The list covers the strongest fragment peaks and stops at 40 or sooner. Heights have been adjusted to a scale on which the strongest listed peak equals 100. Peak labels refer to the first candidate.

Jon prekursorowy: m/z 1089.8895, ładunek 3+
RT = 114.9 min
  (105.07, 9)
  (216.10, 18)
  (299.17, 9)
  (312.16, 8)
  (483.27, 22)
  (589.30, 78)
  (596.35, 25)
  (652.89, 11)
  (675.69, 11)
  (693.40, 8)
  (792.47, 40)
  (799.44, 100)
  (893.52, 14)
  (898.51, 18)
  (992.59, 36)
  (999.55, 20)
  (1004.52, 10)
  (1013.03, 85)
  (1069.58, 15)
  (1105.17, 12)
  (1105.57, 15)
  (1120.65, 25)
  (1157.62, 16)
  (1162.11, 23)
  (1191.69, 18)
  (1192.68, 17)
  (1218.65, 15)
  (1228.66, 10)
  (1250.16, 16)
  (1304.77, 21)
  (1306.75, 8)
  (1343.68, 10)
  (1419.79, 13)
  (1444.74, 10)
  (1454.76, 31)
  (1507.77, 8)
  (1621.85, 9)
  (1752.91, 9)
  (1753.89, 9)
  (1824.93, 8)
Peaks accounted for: 299.17 internal VQA | 312.16 internal PDV | 483.27 b5 | 589.30 y5 | 596.35 b12++ | 652.89 b13++ | 693.40 b7 | 792.47 b8 | 799.44 y7 | 893.52 b9 | 898.51 y8 | 992.59 b10 | 999.55 y9 | 1120.65 b11 | 1157.62 y11 | 1191.69 b12 | 1228.66 y12 | 1304.77 b13 | 1343.68 y13 | 1419.79 b14 | 1444.74 y14 | 1621.85 b16 | 1752.91 b17
Candidate peptides:
1. [+42.0106]-AAAARPLVTVQALDSDMATDASATVPIPDVMK (99%)
Theoretical neutral mass: 3266.6527 Da; Precursor error: -1.8 ppm; Measured neutral mass: 3266.647 Da; Residues whose order the peaks leave open: A1-R5, P6-L7, S15-D16, S22-A23, P26-I27, P28-K32

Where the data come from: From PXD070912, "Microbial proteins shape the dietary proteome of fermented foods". Sample details: material: tempeh; extract: SDS lysate, S-Trap tryptic peptides. The proteins were cleaved with trypsin. Spectra were acquired by HCD fragmentation; the instrument was Orbitrap Exploris 480.